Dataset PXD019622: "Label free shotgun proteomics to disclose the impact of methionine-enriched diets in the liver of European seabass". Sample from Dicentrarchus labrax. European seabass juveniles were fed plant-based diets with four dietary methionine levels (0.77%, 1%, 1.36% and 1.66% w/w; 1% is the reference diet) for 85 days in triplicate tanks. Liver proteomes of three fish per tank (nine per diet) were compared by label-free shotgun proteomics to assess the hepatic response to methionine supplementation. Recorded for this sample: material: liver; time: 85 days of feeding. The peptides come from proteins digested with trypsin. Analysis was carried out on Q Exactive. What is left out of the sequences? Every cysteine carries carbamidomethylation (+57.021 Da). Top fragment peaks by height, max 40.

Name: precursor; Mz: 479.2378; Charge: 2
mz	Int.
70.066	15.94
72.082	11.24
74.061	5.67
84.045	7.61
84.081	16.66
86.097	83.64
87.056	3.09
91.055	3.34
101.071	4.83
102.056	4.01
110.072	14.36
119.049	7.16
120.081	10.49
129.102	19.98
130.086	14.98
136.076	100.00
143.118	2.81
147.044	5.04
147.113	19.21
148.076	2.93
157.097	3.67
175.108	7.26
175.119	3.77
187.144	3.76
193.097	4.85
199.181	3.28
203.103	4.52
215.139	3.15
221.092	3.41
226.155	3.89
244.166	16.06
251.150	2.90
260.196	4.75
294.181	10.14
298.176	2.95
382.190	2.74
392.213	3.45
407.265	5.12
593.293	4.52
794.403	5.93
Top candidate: YGDNTLFK
How sure: 99%
PTMs: none; Theoretical neutral mass: 956.4603 Da; Explained intensity: 68%; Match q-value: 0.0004; Protein match: Fibronectin (fn1b, A0A8C4NUH6); Neutral mass: 956.461 Da; Stretches of unproven order: D3-T5
Identified fragments:
74.061,immonium T
84.081,immonium K-NH3
86.097,immonium L/I
87.056,immonium N
120.081,immonium F
129.102,y1-H2O
130.086,y1-NH3
136.076,immonium Y
147.113,y1
187.144,int(TL-CO)
193.097,a2
215.139,int(TL)
221.092,b2
294.181,y2
407.265,y3
794.403,y7